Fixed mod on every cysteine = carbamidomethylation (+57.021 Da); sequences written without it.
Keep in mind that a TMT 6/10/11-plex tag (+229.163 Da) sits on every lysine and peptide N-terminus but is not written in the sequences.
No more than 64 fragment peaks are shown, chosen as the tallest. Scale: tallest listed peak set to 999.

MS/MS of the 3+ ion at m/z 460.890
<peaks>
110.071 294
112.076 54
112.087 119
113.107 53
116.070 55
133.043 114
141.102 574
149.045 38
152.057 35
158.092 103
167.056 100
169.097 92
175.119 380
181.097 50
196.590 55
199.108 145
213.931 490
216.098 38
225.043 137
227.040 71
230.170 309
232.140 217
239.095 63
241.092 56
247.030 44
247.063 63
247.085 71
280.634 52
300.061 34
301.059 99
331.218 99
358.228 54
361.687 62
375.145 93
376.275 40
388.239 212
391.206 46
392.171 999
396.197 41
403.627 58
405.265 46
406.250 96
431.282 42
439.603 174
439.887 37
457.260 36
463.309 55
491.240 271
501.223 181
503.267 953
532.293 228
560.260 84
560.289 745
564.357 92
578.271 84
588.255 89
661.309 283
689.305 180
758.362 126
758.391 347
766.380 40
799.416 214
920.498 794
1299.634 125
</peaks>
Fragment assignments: 175.119 is y1, 232.140 is y2, 392.171 is y3, 196.590 is y3(2+), 491.240 is y4, 578.271 is y5, 331.218 is b1, 388.239 is b2, 158.092 is y1-17, 375.145 is y3-17, 560.260 is y5-18, 280.634 is y5-18(2+), 661.309 is y6-64, 758.362 is y7-64, 112.087 is immonium R-17, 133.043 is immonium C(cam), 230.170 is whole tag
Top candidate: TGNGPM(+15.99)SVCGR
Confidence in the match: confident, 99%
Modifications: oxidation on M6
Molecular formula: C51[13C]4H94N17[15N]O19S2
Monoisotopic mass: 1379.6489 Da
Matched intensity: 33%
Source protein: Double-stranded RNA-binding protein Staufen homolog 1 (STAU1, O95793)

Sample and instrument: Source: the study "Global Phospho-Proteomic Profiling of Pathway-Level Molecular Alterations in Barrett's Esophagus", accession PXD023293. The biological source of the sample is Homo sapiens. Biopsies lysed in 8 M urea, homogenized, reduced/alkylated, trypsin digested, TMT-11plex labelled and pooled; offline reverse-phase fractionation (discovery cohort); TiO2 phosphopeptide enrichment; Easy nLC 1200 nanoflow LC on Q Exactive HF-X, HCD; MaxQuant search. Sample conditions: material: esophageal biopsy; multiplexed: Barrett's esophagus, paired adjacent normal and non-Barrett's control biopsies. Cleaved with trypsin. For these measurements the instrument was Q Exactive HF-X. Fragments with a clear isotope pattern were recalculated as singly charged ions.